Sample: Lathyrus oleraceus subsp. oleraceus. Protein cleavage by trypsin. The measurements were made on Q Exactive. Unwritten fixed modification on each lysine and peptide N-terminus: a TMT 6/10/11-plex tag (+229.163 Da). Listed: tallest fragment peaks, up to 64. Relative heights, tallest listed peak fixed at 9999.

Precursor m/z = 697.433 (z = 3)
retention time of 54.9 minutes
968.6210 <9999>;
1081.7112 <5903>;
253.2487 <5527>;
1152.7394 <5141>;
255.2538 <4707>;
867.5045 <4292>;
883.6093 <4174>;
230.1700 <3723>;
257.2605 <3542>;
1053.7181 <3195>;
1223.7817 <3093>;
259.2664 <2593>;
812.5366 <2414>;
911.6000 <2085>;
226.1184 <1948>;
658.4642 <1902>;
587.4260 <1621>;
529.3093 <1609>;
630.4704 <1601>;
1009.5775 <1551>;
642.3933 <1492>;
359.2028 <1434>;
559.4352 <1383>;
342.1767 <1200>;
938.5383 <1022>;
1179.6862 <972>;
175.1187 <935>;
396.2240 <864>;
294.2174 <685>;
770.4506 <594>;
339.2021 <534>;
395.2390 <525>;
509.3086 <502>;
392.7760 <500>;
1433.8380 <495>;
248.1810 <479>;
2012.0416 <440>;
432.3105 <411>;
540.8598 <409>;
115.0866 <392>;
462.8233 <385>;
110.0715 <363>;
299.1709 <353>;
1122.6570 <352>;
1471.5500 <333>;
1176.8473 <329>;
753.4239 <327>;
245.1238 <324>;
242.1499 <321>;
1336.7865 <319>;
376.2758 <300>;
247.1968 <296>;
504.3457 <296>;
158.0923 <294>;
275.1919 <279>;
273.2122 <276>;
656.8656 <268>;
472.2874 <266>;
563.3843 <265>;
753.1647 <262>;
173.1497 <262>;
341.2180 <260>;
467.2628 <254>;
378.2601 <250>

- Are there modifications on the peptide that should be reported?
  None to report.

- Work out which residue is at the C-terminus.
  R, that is, arginine.

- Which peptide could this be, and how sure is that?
  KAPGVGLAAPQIGIPSR
Assignment confidence: very strong, 99%

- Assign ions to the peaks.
  b6+ (968.6210) | b7+ (1081.7112) | b8+ (1152.7394) | y8+ (867.5045) | a5+ (883.6093) | intact tag (230.1700) | a7+ (1053.7181) | b9+ (1223.7817) | b4+ (812.5366) | b5+ (911.6000) | int(PQ) (226.1184) | b2+ (658.4642) | b1+ (587.4260) | y5+ (529.3093) | a2+ (630.4704) | y10+ (1009.5775) | y6+ (642.3933) | y3+ (359.2028) | a1+ (559.4352) | y3-NH3+ (342.1767) | y9+ (938.5383) | y12+ (1179.6862) | y1+ (175.1187) | int(PQIG) (396.2240) | b1++ (294.2174) | y7+ (770.4506) | int(PQI) (339.2021) | int(PQIGI) (509.3086) | int(QIG) (299.1709) | y11+ (1122.6570) | y7-NH3+ (753.4239) | y2-NH3+ (245.1238) | int(QI) (242.1499) | y1-NH3+ (158.0923) | y4+ (472.2874) | int(VGLA) (341.2180) | b3++ (378.2601)

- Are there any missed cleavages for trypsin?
  The missed-cleavage count is 1, with no cut after K1.